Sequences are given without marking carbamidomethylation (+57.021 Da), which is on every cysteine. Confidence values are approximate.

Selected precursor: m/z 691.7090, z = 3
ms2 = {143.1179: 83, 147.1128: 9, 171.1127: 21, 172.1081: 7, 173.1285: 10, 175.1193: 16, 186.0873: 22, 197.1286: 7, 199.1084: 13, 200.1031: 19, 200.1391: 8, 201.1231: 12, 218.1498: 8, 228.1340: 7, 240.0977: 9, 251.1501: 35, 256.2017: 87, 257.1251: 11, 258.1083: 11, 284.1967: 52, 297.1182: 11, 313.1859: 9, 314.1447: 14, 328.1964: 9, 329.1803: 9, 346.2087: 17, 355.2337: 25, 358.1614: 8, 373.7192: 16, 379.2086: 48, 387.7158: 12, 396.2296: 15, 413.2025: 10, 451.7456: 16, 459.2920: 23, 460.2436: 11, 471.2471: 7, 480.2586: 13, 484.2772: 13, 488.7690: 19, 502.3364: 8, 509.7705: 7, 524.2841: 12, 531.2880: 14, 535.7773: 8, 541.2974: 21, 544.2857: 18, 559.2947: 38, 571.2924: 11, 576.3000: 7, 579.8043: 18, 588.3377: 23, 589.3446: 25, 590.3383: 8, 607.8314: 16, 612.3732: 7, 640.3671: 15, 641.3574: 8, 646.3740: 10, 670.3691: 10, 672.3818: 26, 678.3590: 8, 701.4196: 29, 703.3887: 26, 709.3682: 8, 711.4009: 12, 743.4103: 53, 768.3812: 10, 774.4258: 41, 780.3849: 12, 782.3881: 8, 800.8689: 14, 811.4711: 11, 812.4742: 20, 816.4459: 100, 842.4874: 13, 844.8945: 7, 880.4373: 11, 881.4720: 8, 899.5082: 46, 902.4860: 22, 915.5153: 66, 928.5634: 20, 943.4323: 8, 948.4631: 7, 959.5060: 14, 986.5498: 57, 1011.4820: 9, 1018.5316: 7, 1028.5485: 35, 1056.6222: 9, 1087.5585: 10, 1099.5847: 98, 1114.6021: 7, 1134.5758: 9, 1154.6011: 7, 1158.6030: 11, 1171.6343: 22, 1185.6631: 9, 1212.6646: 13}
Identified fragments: 147.1128 (y1+) | 218.1498 (y2+) | 346.2087 (y3+) | 459.2920 (y4+) | 588.3377 (y5+) | 701.4196 (y6+) | 816.4459 (y7+) | 915.5153 (y8+) | 986.5498 (y9+) | 1114.6021 (y10+) | 1171.6343 (y11+) | 251.1501 (b2+) | 379.2086 (b3+) | 589.3446 (b5+) | 703.3887 (b7+) | 774.4258 (b8+) | 387.7158 (b8++) | 902.4860 (b9+) | 451.7456 (b9++) | 959.5060 (b10+) | 480.2586 (b10++) | 1087.5585 (b11+) | 544.2857 (b11++) | 1158.6030 (b12+) | 579.8043 (b12++) | 200.1391 (y2-H2O+) | 201.1231 (y2-NH3+) | 328.1964 (y3-H2O+) | 329.1803 (y3-NH3+) | 1154.6011 (y11-NH3+) | 471.2471 (b10-H2O++) | 535.7773 (b11-NH3++) | 571.2924 (b12-NH3++) | 186.0873 (GGA internal) | 228.1340 (LGG internal) | 257.1251 (GAQ internal) | 313.1859 (IQA internal) | 314.1447 (QGQ internal) | 358.1614 (DIE internal) | 484.2772 (IEIQ internal) | 524.2841 (PLGGAQ internal)
First choice: IHQPLGGAQGQAVDIEIQAK
Conf.: 0.99
Modifications: none; Molecular formula: C90H149N27O29; Calculated monoisotopic mass: 2072.1015 Da; Precursor mass error: +1.8 ppm; Share of listed intensity explained: 43%; Backbone bonds with an ion: 16 of 19; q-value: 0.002; Specificity: one end was not made by the enzyme; Residues whose order the peaks leave open: I1-H2, P4-L5

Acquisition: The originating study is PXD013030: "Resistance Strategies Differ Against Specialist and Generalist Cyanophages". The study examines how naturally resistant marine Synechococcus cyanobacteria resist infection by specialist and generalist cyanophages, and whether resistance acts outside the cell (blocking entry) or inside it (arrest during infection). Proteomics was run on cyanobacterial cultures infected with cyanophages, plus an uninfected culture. The sample: organism: Synechococcus; treatment: cyanophage infection. The peptides come from proteins digested with trypsin. For these measurements the instrument was Q Exactive and fragmentation was done by HCD.